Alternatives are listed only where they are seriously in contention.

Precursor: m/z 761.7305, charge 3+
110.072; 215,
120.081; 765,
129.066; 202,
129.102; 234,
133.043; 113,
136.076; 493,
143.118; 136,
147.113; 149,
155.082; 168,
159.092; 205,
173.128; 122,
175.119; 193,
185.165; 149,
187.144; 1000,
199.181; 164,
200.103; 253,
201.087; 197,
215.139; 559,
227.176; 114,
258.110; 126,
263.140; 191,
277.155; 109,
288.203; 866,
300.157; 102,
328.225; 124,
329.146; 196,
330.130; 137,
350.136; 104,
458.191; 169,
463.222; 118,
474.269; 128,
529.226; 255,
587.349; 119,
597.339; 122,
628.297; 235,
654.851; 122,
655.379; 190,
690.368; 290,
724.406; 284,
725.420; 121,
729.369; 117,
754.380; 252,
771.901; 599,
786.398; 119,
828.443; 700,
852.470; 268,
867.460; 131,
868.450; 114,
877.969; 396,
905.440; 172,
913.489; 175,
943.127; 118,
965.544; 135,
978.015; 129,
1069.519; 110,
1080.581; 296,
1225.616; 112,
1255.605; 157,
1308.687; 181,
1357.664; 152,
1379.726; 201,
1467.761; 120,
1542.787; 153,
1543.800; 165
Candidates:
- AGAEEAVIYADIDLQHLADIR [probable, 90%]
Modified residues: none
Molecular formula: C100H159N27O34
Theoretical neutral mass: 2282.1543 Da
Error: +6.7 ppm
Measured neutral mass: 2282.170 Da
Stretches of unproven order: A1-G2, A18-D19
Marked peaks:
110.072; 215 [H immonium],
120.081; 765 [?],
129.066; 202 [b2],
129.102; 234 [?],
133.043; 113 [?],
136.076; 493 [Y immonium],
143.118; 136 [?],
147.113; 149 [?],
155.082; 168 [?],
159.092; 205 [?],
173.128; 122 [?],
175.119; 193 [y1],
185.165; 149 [?],
187.144; 1000 [?],
199.181; 164 [?],
200.103; 253 [b3],
201.087; 197 [internal-AE],
215.139; 559 [?],
227.176; 114 [?],
258.110; 126 [internal-GAE],
263.140; 191 [?],
277.155; 109 [internal-IY],
288.203; 866 [y2],
300.157; 102 [internal-EAV],
328.225; 124 [?],
329.146; 196 [b4],
330.130; 137 [internal-AEE],
350.136; 104 [internal-YAD],
458.191; 169 [b5],
463.222; 118 [internal-IYAD],
474.269; 128 [y4],
529.226; 255 [b6],
587.349; 119 [y5],
597.339; 122 [y10++],
628.297; 235 [b7],
654.851; 122 [y11++],
655.379; 190 [?],
690.368; 290 [y12++],
724.406; 284 [y6],
725.420; 121 [?],
729.369; 117 [?],
754.380; 252 [?],
771.901; 599 [y13++],
786.398; 119 [?],
828.443; 700 [y14++],
852.470; 268 [y7],
867.460; 131 [?],
868.450; 114 [?],
877.969; 396 [y15++],
905.440; 172 [?],
913.489; 175 [y16++],
943.127; 118 [?],
965.544; 135 [y8],
978.015; 129 [y17++],
1069.519; 110 [?],
1080.581; 296 [y9],
1225.616; 112 [?],
1255.605; 157 [?],
1308.687; 181 [y11],
1357.664; 152 [?],
1379.726; 201 [y12],
1467.761; 120 [?],
1542.787; 153 [y13],
1543.800; 165 [y13 isotope]

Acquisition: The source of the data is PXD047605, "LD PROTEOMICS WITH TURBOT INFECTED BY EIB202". Origin (species): Scophthalmus maximus. Experimental condition: material: liver lipid droplets; time: 48 hours post-injection; treatment: PBS injection (control). The protease here was trypsin. Acquired on Q Exactive HF with HCD.